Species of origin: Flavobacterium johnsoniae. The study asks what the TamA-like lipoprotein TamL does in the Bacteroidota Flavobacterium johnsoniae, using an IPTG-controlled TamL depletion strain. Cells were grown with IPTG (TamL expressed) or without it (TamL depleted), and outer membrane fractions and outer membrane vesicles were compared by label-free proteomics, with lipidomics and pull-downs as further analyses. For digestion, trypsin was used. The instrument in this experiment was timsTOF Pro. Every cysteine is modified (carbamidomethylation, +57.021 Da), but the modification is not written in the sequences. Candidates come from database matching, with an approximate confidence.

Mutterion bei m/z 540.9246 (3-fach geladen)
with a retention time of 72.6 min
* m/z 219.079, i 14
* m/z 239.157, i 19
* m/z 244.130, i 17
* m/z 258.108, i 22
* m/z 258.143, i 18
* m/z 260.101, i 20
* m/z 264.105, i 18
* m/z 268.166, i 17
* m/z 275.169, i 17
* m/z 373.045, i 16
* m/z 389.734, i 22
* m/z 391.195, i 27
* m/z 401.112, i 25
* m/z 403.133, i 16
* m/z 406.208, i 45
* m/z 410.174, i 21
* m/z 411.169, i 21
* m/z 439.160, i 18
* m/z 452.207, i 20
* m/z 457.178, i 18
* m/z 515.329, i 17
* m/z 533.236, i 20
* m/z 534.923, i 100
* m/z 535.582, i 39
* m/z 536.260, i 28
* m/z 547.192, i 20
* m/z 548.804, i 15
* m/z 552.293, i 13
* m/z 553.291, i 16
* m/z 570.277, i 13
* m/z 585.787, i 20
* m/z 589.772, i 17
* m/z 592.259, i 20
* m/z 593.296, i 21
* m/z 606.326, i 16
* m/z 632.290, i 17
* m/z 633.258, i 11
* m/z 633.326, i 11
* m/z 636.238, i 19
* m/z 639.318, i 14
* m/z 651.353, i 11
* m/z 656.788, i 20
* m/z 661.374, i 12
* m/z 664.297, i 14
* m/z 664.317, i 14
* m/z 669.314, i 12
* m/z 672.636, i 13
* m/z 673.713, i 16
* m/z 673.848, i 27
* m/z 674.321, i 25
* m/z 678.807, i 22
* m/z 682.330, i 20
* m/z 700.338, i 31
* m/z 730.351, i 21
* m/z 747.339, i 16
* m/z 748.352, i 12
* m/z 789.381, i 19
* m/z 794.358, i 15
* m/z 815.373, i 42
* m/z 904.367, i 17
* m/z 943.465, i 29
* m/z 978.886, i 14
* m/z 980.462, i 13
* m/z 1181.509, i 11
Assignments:
b2: 258.108
y2-NH3: 258.143
y2: 275.169
int(KDF): 391.195
b3-NH3: 401.112
y3: 406.208
b7-H2O++: 452.207
parent-H2O+++: 534.923
y4-NH3: 536.260
b4-H2O: 547.192
y4: 553.291
y10++: 682.330
y5: 700.338
y6: 815.373
y7: 943.465
Sequences that fit:
- QECFLKDFFMQK (very high, 99%)
Elemental formula: C74H109N17O20S2
Theoretical neutral mass: 1619.7476 Da
Mass error: +2.7 ppm
Bond coverage: 7 of 11
Source protein: Polyphosphate kinase (ppk, A0A1M5IBI1)
Residues: 121-132
Taxon: Flavobacterium johnsoniae
Order not fixed by the main ion series: Q1-E2, C3-L5, Q11-K12